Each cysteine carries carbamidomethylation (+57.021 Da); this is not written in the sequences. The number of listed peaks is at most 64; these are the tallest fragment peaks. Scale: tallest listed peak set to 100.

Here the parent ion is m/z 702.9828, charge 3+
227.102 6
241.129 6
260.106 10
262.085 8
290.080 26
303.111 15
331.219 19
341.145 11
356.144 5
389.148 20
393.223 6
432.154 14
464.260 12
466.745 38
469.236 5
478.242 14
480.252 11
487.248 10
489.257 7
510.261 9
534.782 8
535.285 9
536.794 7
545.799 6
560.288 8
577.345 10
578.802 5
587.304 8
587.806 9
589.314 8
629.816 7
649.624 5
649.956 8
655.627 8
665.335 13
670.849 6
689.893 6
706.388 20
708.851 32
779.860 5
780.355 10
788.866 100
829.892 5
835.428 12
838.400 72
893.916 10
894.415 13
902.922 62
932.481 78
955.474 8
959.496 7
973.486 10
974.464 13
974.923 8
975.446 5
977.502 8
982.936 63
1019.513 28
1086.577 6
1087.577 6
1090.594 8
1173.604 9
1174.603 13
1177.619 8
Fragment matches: 331.219: y2, 560.288: y4, 629.816: y10^2+, 665.335: y11^2+, 708.851: y12^2+, 788.866: y13^2+, 838.400: y14^2+, 902.922: y15^2+, 982.936: y16^2+, 655.627: y16^3+, 303.111: b2, 432.154: b3, 779.860: y13-H2O^2+, 780.355: y13-NH3^2+, 829.892: y14-NH3^2+, 893.916: y15-H2O^2+, 894.415: y15-NH3^2+, 260.106: internal VC, 262.085: internal CE-CO, 290.080: internal CE, 389.148: internal CEV
Top candidate: (carb)-VCEVCSAYLGLHDNDRR
Confidence: almost certain
Could also be: -
Molecular formula: C85H135N29O30S2
Monoisotopic mass: 2105.9371 Da
Explained intensity: 52%
Bond coverage: 9 of 16
Measured neutral mass: 2105.927 Da
Residues whose order the peaks leave open: Y8-D13, N14-D15

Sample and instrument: The sample analysed here came from Homo sapiens. The sample: strain: BT-474; material: cultured breast cancer cells; extract: full proteome, hydrophilic strong anion exchange fractionation; fraction: 11. The digestion used trypsin. The peptide ions were fragmented by HCD.